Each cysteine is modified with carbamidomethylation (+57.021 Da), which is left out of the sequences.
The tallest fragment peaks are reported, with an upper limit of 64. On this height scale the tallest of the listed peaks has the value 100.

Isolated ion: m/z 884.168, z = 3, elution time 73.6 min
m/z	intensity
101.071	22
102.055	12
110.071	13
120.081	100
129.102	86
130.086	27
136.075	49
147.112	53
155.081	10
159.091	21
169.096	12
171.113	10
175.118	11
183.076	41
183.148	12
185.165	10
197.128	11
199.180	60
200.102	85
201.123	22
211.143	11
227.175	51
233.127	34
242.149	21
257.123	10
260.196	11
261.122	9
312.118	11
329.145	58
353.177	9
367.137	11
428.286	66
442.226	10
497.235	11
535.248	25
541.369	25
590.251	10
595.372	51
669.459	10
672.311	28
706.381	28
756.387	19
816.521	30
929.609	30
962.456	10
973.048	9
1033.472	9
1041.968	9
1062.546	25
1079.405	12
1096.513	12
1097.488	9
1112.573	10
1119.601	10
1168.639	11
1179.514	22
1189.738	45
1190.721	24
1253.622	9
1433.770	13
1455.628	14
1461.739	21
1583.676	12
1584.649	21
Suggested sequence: LILN(deam)HNPLTTVEDPYLFKLPALK
Match probability: 45%
Other contenders: LILNHN(deam)PLTTVEDPYLFKLPALK, probability 40%
Localization is not certain.
Observed mass: 2649.482 Da
Assigned peaks, assuming the first:
m/z 102.055: immonium E
m/z 110.071: immonium H
m/z 120.081: immonium F
m/z 129.102: y1-H2O+
m/z 130.086: y1-NH3+
m/z 136.075: immonium Y
m/z 147.112: y1+
m/z 169.096: PA internal
m/z 183.148: PL-CO internal
m/z 199.180: a2+
m/z 201.123: TV internal
m/z 211.143: PL internal
m/z 227.175: b2+
m/z 233.127: PY-CO internal
m/z 260.196: y2+
m/z 261.122: PY internal
m/z 367.137: N(deam)HN internal
m/z 428.286: y4+
m/z 541.369: y5+
m/z 595.372: y10++
m/z 669.459: y6+
m/z 706.381: b6+
m/z 816.521: y7+
m/z 929.609: y8+
m/z 973.048: y17++
m/z 1189.738: y10+
m/z 1461.739: b13+

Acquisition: The sample was obtained from Homo sapiens. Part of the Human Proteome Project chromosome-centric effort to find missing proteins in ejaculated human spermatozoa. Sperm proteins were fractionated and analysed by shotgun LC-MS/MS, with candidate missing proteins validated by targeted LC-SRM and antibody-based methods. Conditions of this sample: material: ejaculated spermatozoa. Digestion was done with trypsin. Dissociation method: HCD.